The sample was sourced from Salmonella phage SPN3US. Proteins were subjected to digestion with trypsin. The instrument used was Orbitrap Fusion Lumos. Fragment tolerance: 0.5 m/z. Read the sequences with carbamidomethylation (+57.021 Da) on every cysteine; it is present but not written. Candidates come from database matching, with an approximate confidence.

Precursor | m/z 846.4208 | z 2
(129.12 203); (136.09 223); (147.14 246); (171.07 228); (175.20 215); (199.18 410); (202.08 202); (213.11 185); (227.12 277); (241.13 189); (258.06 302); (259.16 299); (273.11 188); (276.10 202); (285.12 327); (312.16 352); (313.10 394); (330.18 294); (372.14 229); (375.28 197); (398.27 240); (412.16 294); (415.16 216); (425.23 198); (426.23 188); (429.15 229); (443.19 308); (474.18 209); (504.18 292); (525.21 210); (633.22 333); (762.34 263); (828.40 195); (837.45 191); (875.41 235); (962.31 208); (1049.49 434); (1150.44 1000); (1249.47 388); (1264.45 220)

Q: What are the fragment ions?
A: y1 +K 147.14, y2 +E 276.10, y3 +V 375.28, y4 +E 504.18, y5 +E 633.22, y6 +E 762.34, y7 +I 875.41, y8 +S 962.31, y9 +S 1049.49, y10 +T 1150.44, y11 +V 1249.47, b2 +IG 171.07, b3 +N 285.12, b4 +S 372.14, b5 +A 443.19, y1-18 129.12, b5-18 425.23, b6-17 525.21, a5 415.16, precursor-18(2+) 837.45

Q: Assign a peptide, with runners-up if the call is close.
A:
1) IGNSAVTSSIEEEVEK 99%

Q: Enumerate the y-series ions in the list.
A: y1, y2, y3, y4, y5, y6, y7, y8, y9, y10 and y11.

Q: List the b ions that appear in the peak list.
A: b2, b3, b4 and b5.

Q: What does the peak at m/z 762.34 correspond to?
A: Ion y6 is the peak at m/z 762.34: the last 6 residues (EEEVEK), charge 1+.